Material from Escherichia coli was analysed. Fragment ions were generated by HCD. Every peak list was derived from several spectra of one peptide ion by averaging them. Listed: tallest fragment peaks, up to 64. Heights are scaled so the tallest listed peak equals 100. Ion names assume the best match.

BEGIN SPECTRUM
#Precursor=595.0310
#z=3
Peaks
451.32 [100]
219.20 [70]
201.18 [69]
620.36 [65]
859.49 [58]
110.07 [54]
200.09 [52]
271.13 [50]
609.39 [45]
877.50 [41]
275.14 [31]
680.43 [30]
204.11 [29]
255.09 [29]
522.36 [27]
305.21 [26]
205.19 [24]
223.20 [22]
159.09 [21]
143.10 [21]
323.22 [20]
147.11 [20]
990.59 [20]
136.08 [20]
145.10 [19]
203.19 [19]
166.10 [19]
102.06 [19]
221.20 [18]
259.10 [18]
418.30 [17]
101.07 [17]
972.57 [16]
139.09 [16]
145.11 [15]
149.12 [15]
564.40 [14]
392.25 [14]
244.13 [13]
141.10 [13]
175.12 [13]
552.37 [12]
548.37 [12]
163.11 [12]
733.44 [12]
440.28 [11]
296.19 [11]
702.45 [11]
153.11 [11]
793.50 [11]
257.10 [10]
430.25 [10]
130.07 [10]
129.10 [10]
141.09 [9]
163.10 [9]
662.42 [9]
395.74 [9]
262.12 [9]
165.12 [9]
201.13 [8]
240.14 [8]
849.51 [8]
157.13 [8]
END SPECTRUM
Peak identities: 451.32 [y1 +K(+304.21)]; 552.37 [y2 +T]; 609.39 [y3 +G]; 680.43 [y4 +A]; 392.25 [b1 +(+304.21)-S]; 620.36 [b3 +LD]; 733.44 [b4 +I]; 877.50 [b6 +GS]; 990.59 [b7 +L]; 296.19 [y3-H2O 2+]; 662.42 [y4-H2O]; 859.49 [b6-H2O]; 972.57 [b7-H2O]; 849.51 [a6]; 305.21 [cleaved tag]
Possible peptides:
#1 (+304.21)-SLDIGSLLAGTK(+304.21) - 99%
Elemental formula: C65[13C]14H139N19[15N]2O24
Species: Escherichia coli
Order taken from the database: L2-D3, G5-S6